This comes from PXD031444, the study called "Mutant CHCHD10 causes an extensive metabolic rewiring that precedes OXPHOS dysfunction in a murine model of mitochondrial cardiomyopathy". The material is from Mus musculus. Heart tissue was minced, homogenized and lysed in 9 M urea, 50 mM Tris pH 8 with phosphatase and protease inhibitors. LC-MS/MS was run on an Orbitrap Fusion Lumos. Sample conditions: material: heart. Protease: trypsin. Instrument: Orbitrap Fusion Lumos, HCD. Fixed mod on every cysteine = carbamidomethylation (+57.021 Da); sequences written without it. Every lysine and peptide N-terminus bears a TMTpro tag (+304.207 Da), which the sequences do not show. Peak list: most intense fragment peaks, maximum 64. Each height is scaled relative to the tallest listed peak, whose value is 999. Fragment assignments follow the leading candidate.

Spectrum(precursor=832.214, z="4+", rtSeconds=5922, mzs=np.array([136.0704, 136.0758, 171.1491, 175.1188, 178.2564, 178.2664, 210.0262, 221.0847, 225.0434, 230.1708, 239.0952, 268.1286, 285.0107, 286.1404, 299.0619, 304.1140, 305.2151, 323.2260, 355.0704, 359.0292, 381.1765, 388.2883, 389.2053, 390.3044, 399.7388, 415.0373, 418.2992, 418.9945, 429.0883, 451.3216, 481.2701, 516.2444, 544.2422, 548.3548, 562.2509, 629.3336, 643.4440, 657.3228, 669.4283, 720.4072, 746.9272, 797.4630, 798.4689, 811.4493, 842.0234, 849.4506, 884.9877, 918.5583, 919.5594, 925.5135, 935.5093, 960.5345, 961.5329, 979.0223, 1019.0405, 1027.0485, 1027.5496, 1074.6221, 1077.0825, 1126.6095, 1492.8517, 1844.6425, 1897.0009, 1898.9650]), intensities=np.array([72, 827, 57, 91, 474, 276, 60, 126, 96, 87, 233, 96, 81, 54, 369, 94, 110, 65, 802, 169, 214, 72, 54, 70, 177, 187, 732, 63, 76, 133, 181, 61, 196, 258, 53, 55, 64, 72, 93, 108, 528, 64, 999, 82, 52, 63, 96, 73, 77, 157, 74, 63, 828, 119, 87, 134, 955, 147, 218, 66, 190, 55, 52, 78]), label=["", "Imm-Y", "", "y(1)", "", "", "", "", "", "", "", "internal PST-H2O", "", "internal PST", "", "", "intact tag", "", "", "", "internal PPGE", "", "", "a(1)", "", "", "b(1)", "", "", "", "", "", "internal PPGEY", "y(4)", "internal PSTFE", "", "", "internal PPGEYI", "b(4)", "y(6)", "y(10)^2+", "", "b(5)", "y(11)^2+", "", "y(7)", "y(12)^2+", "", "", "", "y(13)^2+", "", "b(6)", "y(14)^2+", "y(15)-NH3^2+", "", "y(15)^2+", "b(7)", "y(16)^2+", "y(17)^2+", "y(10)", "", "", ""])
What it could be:
  LPPGEYIVVPSTFEPNKEGDFLLR: 99%
Mods: only the fixed ones; Formula: C143[13C]14H243N31[15N]4O43; Theoretical neutral mass: 3324.8255 Da; Bonds covered: 16 of 23; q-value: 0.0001; Organism: Mus musculus; Precursor neutral mass: 3324.827 Da